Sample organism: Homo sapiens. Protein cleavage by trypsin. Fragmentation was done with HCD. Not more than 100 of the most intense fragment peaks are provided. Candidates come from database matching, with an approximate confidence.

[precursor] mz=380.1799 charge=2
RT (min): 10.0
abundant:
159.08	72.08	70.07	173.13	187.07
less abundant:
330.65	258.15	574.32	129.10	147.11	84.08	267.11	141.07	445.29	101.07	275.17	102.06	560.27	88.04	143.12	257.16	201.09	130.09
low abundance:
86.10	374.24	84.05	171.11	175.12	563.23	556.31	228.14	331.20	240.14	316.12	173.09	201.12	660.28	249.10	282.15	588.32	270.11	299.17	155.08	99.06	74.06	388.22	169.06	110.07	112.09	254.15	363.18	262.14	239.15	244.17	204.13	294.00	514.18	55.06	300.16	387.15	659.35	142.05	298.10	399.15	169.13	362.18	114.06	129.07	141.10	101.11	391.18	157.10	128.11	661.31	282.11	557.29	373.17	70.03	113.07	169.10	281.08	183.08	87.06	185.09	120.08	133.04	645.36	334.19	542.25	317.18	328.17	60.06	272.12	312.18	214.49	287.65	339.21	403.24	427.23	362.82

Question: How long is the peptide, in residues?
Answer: Its length is 7 residues.

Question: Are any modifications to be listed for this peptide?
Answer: None.

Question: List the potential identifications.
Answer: VPGDEDK
ID confidence: very strong, 98%

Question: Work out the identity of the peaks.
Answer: 70.07 = immonium P | 72.08 = immonium V | 84.05 = immonium E-H2O | 84.08 = immonium K-NH3 | 88.04 = immonium D | 101.11 = immonium K | 102.06 = immonium E | 129.10 = y1-H2O+ | 130.09 = y1-NH3+ | 147.11 = y1+ | 169.13 = a2+ | 254.15 = b3+ | 262.14 = y2+ | 270.11 = internal PGD | 330.65 = y6++ | 373.17 = y3-H2O+ | 391.18 = y3+ | 399.15 = internal PGDE | 514.18 = internal PGDED | 563.23 = y5+ | 660.28 = y6+

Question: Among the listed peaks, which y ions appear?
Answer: y1, y2, y3, y5 and y6.

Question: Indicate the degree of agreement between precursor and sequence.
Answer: Theoretical m/z 380.1796; mass error +0.8 ppm.

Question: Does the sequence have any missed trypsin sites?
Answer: None present.

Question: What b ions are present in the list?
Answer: b3.